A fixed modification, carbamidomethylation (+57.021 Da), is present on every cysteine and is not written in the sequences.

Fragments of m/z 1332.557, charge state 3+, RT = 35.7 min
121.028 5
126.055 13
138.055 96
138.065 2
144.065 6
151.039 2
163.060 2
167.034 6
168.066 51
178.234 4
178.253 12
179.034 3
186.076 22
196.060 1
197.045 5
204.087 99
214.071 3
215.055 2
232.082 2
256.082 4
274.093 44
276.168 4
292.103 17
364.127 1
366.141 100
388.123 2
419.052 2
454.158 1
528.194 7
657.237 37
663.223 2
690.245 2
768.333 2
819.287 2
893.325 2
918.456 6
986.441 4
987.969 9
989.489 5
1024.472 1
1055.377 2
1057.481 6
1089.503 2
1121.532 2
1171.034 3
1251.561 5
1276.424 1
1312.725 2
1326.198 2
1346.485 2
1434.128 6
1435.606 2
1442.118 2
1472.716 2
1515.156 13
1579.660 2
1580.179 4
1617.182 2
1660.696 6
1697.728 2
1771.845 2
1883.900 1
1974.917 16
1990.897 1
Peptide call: VCQDCPLLAPLNDTR with an N-glycan of about 2223 Da, composition not settled, taking the precursor as the M+1 isotope peak
Chance of being right: 90%
Explained peaks: 138.06: ox HexNAc fragment | 144.07: ox HexNAc fragment | 168.07: ox HexNAc-2H2O | 186.08: ox HexNAc-H2O | 204.09: ox HexNAc | 276.17: y2 | 366.14: ox HexHexNAc | 528.19: ox Hex2HexNAc | 663.22: b5 | 986.44: b8 | 987.97: Y1²⁺ | 1057.48: b9 | 1089.50: Y2²⁺ | 1251.56: Y4²⁺ | 1771.85: Y0 | 1974.92: Y1

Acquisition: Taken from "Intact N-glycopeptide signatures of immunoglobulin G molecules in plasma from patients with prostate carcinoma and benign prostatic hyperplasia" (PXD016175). Species of origin: Homo sapiens. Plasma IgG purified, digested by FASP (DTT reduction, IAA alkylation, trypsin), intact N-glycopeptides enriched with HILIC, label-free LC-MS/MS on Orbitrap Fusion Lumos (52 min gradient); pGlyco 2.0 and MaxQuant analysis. Conditions of this sample: material: blood plasma, purified IgG; clinical group: prostate carcinoma; extract: HILIC N-glycopeptide enrichment. Digestion of the proteins employed trypsin. Instrument used: Orbitrap Fusion Lumos. Fragmentation used: HCD.